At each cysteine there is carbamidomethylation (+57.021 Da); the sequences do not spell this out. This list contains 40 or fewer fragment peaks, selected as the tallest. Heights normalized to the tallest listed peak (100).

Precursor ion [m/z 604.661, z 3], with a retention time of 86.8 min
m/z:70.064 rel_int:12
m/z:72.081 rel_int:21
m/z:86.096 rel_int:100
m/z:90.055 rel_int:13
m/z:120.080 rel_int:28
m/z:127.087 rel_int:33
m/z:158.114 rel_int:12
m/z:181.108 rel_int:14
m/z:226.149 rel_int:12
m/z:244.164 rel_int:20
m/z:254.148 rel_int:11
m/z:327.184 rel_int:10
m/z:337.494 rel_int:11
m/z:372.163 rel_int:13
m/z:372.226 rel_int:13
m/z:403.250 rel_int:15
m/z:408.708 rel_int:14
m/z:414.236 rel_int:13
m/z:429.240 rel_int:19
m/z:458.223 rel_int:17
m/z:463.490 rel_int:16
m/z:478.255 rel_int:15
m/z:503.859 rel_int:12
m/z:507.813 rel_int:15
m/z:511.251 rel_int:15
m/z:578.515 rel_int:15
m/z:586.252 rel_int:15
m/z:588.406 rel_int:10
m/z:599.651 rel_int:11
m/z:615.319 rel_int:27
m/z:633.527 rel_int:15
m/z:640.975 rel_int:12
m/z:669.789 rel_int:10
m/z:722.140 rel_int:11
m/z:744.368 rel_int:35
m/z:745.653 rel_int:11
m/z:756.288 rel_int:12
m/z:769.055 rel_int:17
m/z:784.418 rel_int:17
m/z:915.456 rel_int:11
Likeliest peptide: LGESAAIAAIK[Carbamyl]EWGQPK - weak; else LGESAAIAALK[Carbamyl]EWGQPK - weak
Mass alone cannot separate the I and L versions.
Annotated peaks, taking the likeliest candidate: 70.064 P immonium | 86.096 L/I immonium | 244.164 y(2) | 372.163 internal WGQ | 372.226 y(3) | 414.236 internal IK[Carbamyl]E | 429.240 y(4) | 458.223 b(5) | 511.251 b(6)-18 | 615.319 y(5) | 744.368 y(6) | 784.418 b(9) | 915.456 y(7)

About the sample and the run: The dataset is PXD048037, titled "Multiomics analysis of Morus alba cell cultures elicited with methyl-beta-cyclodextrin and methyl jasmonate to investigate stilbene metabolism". The material is from Morus alba. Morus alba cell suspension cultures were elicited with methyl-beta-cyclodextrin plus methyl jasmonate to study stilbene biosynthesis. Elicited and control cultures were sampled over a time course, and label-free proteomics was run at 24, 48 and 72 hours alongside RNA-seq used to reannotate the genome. Enzyme used for proteolysis: trypsin. Precursors were fragmented using CID; instrument: 6550 iFunnel Q-TOF LC/MS.